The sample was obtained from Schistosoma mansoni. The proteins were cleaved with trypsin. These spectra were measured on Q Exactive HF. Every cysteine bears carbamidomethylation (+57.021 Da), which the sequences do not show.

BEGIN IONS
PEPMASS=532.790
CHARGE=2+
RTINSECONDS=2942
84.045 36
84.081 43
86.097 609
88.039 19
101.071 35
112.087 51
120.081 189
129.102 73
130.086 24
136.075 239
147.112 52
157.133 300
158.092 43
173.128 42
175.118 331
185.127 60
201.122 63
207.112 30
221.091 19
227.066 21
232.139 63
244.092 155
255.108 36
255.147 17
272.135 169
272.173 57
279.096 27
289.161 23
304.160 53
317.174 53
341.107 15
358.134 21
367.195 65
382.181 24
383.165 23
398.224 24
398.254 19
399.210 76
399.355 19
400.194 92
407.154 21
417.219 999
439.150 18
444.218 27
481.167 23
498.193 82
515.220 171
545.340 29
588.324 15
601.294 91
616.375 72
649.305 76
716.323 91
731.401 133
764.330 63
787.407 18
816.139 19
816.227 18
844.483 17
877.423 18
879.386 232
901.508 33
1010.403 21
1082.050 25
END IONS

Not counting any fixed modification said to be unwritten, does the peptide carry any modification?
No modifications to list.

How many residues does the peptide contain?
The peptide has 10 residues.

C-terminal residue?
R, that is, arginine.

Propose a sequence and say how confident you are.
YGIDASAIVR (99%)

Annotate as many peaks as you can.
mz,ion
175.118,y1
545.340,y5
616.375,y6
731.401,y7
844.483,y8
901.508,y9
221.091,b2
158.092,y1-NH3
86.097,imm L/I
88.039,imm D
112.087,imm R-NH3
136.075,imm Y

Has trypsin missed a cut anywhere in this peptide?
Missed sites: 0.

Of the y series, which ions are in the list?
y1, y5, y6, y7, y8 and y9.

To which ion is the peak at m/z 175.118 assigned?
The peak at m/z 175.118 is assigned to y1, which represents the last residue (R), charge 1+.

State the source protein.
transketolase (A0A5K4F1T0), residues 606 to 615; number of other genes with the same peptide: 1.